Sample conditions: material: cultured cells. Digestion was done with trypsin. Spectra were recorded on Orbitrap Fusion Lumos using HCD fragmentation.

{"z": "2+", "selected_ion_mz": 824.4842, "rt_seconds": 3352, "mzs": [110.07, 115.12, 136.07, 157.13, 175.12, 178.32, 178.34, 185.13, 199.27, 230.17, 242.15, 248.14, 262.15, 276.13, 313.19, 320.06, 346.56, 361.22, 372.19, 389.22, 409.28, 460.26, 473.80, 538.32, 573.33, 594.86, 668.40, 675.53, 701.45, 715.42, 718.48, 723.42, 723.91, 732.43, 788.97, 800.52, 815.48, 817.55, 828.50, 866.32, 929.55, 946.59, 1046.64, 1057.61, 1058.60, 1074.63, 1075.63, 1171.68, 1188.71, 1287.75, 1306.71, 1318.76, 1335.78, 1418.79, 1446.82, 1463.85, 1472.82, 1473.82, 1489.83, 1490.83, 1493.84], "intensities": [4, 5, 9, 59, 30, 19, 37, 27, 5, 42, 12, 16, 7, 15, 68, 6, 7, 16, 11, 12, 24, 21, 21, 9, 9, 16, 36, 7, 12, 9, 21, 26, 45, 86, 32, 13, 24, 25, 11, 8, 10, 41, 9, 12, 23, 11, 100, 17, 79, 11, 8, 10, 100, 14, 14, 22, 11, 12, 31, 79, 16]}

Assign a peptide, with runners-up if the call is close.
ALQFLEEVK[TMT6plex]VSR [secure]

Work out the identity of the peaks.
y1 = 175.12, y2 = 262.15, y3 = 361.22, y4 = 718.48, y5 = 817.55, y6 = 946.59, y6^2+ = 473.80, y7 = 1075.63, y7^2+ = 538.32, y8 = 1188.71, y8^2+ = 594.86, y9 = 1335.78, y9^2+ = 668.40, y10 = 1463.85, y10^2+ = 732.43, y11^2+ = 788.97, b2 = 185.13, b3 = 313.19, b4 = 460.26, b5 = 573.33, b9 = 1287.75, y4-NH3 = 701.45, y5-NH3 = 800.52, y7-NH3 = 1058.60, y9-NH3 = 1318.76, y10-NH3 = 1446.82, y10-H2O^2+ = 723.42, y10-NH3^2+ = 723.91, a2 = 157.13, precursor-H2O^2+ = 815.48, int(LQ) = 242.15, int(QF-CO) = 248.14, int(QF) = 276.13, int(LQF) = 389.22, int(EEVK[TMT6plex]) = 715.42, cleaved tag = 230.17

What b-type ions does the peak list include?
b2, b3, b4, b5 and b9.

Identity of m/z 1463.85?
m/z 1463.85 is identified as y10, representing the last 10 residues (QFLEEVKVSR), charge 1+.